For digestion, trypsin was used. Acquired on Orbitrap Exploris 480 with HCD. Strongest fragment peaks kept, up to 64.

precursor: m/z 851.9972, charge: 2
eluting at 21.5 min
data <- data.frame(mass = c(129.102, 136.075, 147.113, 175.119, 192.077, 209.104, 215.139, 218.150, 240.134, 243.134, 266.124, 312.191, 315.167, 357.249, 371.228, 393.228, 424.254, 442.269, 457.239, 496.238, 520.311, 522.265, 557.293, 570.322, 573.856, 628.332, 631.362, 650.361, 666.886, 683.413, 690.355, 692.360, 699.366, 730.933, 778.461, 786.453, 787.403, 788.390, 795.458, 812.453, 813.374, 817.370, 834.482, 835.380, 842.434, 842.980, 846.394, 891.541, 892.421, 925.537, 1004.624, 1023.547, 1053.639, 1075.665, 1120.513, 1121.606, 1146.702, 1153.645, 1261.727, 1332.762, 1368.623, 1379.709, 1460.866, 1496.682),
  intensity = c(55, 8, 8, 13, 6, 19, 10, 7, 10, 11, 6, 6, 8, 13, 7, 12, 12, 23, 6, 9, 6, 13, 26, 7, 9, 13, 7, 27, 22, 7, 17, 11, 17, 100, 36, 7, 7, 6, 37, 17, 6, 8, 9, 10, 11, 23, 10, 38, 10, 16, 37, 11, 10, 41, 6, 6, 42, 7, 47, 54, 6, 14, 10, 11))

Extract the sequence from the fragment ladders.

At charge 2+, a precursor m/z of 851.9972 gives a neutral mass of 1701.980 Da.

y-ion series, C-terminus onward, starting at 19.018 (water plus a proton):
y1 175.119: +156.101 = R
y3 393.228: +218.109 = maybe A + F; order not shown
y4 522.265: +129.037 = E
y5 650.361: +128.096 = K
y6 778.461: +128.100 = K
y7 891.541: +113.080 = L/I
y8 1004.624: +113.083 = L/I
y9 1075.665: +71.041 = A
y10 1146.702: +71.037 = A
y11 1261.727: +115.025 = D
y12 1332.762: +71.035 = A
y13 1460.866: +128.104 = K
Last y ion to whole peptide (MH+): 242.12 = maybe E + L/I, or K + N, or N + Q; order not shown

From a start of one proton (1.007), the b ions read from the N-terminal end:
b2 243.134: +242.127 = maybe E + L/I, or K + N; order not shown
b3 371.228: +128.094 = K
b4 442.269: +71.041 = A
b5 557.293: +115.024 = D
b6 628.332: +71.039 = A
b7 699.366: +71.034 = A
b8 812.453: +113.087 = L/I
b9 925.537: +113.084 = L/I
b10 1053.639: +128.102 = K

What the steps support is (242.127 Da)KADAALLKKE(218.109 Da)R; they leave the rest open. L = Leu or Ile.

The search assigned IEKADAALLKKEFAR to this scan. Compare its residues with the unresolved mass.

242.127 = IE (calculated 242.127)
218.109 = FA (calculated 218.106)
Its calculated mass is 1701.978 Da, and the precursor gives 1701.980.

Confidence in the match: 99%
Peaks accounted for:
| m/z | ion |
|---|---|
| 175.12 | y1 |
| 215.14 | a2 |
| 243.13 | b2 |
| 315.17 | int KAD |
| 371.23 | b3 |
| 393.23 | y3 |
| 424.25 | b4-H2O |
| 442.27 | b4 |
| 522.27 | y4 |
| 557.29 | b5 |
| 573.86 | y10^2+ |
| 628.33 | b6 |
| 631.36 | y11^2+ |
| 650.36 | y5 |
| 666.89 | y12^2+ |
| 699.37 | b7 |
| 730.93 | y13^2+ |
| 778.46 | y6 |
| 786.45 | y14-H2O^2+ |
| 795.46 | y14^2+ |
| 812.45 | b8 |
| 891.54 | y7 |
| 925.54 | b9 |
| 1004.62 | y8 |
| 1053.64 | b10 |
| 1075.67 | y9 |
| 1146.70 | y10 |
| 1261.73 | y11 |
| 1332.76 | y12 |
| 1460.87 | y13 |
Likely co-fragmented peptide: AHGATFNNPCPVYDAK [z=2] - y1 147.11, b2 209.10, y2 218.15, b3 266.12, y4 496.24, y6 692.36, y8 892.42, y10 1120.51, y12 1368.62, y14 1496.68